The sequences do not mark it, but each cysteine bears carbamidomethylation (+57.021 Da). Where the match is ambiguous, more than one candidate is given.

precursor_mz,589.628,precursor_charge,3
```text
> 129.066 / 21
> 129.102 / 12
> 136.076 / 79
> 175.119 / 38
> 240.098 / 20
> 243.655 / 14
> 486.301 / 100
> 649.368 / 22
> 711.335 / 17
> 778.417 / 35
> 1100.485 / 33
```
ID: EQLSRDPYEYPTLR - fairly confident
Mods: none
Molecular formula: C78H119N21O26
Share of listed intensity explained: 91%
Bonds covered: 4 of 13
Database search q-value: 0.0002
Protein: Thymidylate synthase (thyA, A0AAD3X4V3)
Protein positions: 223-236
Neutral mass: 1765.862 Da
Order taken from the database: E1-Y8, P11-L13
Labelled peaks:
y1+ 175.119
y4+ 486.301
y4++ 243.655
y5+ 649.368
y6+ 778.417
b2-H2O+ 240.098
b6-H2O+ 711.335
b9-H2O+ 1100.485
imm Y 136.076

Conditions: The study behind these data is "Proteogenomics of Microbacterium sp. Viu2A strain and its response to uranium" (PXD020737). The sample under study is from Microbacterium sp. The sample: strain: Viu2A. Proteolysis was carried out with trypsin. The mass spectrometer used for acquisition was Q Exactive HF.